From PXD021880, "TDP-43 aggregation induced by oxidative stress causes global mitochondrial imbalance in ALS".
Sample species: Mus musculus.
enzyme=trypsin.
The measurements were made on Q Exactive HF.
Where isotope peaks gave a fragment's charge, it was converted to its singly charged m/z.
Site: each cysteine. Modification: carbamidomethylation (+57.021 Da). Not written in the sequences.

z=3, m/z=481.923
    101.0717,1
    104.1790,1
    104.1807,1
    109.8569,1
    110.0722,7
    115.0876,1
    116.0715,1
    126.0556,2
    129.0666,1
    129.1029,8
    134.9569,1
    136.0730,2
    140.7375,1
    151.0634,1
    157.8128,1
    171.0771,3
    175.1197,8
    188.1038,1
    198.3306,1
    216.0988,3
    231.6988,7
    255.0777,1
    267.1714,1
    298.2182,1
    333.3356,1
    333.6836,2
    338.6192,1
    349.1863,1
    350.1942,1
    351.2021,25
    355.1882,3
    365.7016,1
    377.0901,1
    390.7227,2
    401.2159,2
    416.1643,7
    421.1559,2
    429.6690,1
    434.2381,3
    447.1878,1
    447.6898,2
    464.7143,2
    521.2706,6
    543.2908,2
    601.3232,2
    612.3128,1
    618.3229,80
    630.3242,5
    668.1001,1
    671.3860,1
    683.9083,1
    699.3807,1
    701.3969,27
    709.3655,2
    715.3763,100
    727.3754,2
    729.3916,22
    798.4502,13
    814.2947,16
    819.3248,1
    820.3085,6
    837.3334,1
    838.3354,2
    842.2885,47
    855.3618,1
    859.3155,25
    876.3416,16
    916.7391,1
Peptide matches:
1. KREESVPPSSTAR | 0.99
Modified residues: none; Explained intensity: 51%; Backbone bonds with an ion: 7 of 12; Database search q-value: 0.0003; Protein match: GTP-binding protein 4 (Gtpbp4, Q99ME9); Species: Mus musculus; Residues whose order the peaks leave open: K1-E4, S10-A12
Fragment assignments: 715.3763 = y7 | 618.3229 = y6 | 701.3969 = a6 | 729.3916 = b6 | 175.1197 = y1 | 521.2706 = y5 | 630.3242 = b5 | 434.2381 = y4 | 543.2908 = b4 | 612.3128 = b5-H2O | 349.1863 = y7-H2O²⁺